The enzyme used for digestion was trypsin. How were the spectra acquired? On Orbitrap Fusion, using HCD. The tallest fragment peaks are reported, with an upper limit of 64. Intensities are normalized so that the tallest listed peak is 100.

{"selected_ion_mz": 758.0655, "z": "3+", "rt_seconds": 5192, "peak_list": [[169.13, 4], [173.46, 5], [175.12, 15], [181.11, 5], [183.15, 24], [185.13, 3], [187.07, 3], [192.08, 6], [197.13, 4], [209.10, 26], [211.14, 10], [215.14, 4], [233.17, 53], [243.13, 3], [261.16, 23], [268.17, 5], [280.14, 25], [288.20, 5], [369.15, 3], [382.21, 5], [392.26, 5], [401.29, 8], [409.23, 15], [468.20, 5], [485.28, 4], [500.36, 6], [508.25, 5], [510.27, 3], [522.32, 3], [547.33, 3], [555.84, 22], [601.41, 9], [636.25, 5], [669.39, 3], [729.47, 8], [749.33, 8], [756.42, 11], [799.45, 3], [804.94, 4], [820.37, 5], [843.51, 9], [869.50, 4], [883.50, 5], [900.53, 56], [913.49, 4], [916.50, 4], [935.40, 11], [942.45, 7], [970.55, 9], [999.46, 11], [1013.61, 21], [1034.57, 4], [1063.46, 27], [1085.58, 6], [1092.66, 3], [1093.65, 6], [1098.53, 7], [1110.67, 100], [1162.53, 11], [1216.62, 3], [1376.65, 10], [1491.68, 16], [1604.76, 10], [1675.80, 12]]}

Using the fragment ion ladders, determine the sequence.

At charge 3+, a precursor m/z of 758.0655 gives a neutral mass of 2271.175 Da.

y ladder as read from the C-terminus, with water plus a proton (19.018) as the base:
y1 175.12: +156.10 = R
y2 288.20: +113.08 = L/I
y3 401.29: +113.09 = L/I
y4 500.36: +99.07 = V
y5 601.41: +101.05 = T
y6 729.47: +128.06 = Q
y7 843.51: +114.04 = N
y8 900.53: +57.02 = G
y9 1013.61: +113.08 = L/I
y10 1110.67: +97.06 = P
What is left from the last y ion to MH+: 1161.51 = a gap (residues unknown)

b-ion ladder, read starting at the N-terminus, from a single proton (1.007):
b 636.25: +635.24 = a gap (residues unknown)
b 749.33: +113.08 = L/I
b 820.37: +71.04 = A
b 935.40: +115.03 = D
b 1063.46: +128.06 = tentatively Q, or A + G, order unknown
b 1162.53: +99.07 = V

That gives <gap 635.24>LAD<gap 128.06>VPLGNQTVLLR; these steps do not settle the rest. Any L could be I.

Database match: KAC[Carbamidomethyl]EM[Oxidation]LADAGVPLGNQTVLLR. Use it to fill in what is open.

KAC[Carbamidomethyl]EM[Oxidation] accounts for the 635.24 gap (calc. 635.241).
AG accounts for the 128.06 gap (calc. 128.059).
Its calculated mass is 2271.172 Da, and the precursor gives 2271.175.

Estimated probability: 0.99
Matched peaks: 169.13 is internal VP-CO | 175.12 is y1 | 183.15 is internal PL-CO | 185.13 is internal LA | 187.07 is internal AD | 197.13 is internal VP | 211.14 is internal PL | 268.17 is internal PLG | 288.20 is y2 | 382.21 is internal PLGN | 401.29 is y3 | 468.20 is b8 2+ | 500.36 is y4 | 510.27 is internal PLGNQ | 547.33 is y10-NH3 2+ | 555.84 is y10 2+ | 601.41 is y5 | 636.25 is b5 | 729.47 is y6 | 749.33 is b6 | 820.37 is b7 | 843.51 is y7 | 883.50 is y8-NH3 | 900.53 is y8 | 935.40 is b8 | 999.46 is b10-CH4SO | 1013.61 is y9 | 1063.46 is b10 | 1092.66 is y10-H2O | 1093.65 is y10-NH3 | 1098.53 is b11-CH4SO | 1110.67 is y10 | 1162.53 is b11